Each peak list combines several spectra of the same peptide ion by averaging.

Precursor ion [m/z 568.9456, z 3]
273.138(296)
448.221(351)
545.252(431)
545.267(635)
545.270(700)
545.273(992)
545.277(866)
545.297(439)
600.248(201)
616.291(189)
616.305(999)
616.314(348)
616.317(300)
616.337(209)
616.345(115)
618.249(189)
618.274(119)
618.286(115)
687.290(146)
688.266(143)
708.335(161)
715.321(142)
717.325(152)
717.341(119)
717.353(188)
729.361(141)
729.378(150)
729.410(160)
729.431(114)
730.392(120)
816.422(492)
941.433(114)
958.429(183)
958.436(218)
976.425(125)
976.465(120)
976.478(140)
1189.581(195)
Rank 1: GTIPM[+15.9949]TNGTSIAPSEGR (confidence 0.90)
Modified residues: oxidation on M5
Calculated mass: 1703.8148 Da
Matched intensity: 37%
Bonds covered: 7 of 16
Order not fixed by the main ion series: G1-I3, P4-M5, T6-T9, S14-R17
Assigned peaks: y5²⁺ at 273.138, y4 at 448.221, y5 at 545.267, y6 at 616.305, internal PM[+15.9949]TNGT at 618.249, y14-H2O²⁺ at 708.335, y14²⁺ at 717.341, y7 at 729.378, y7 isotope at 730.392, y8 at 816.422, b10-H2O at 958.429, b10 at 976.425, y12 at 1189.581

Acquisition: The sample was sourced from Zea mays. Fragmentation by CID.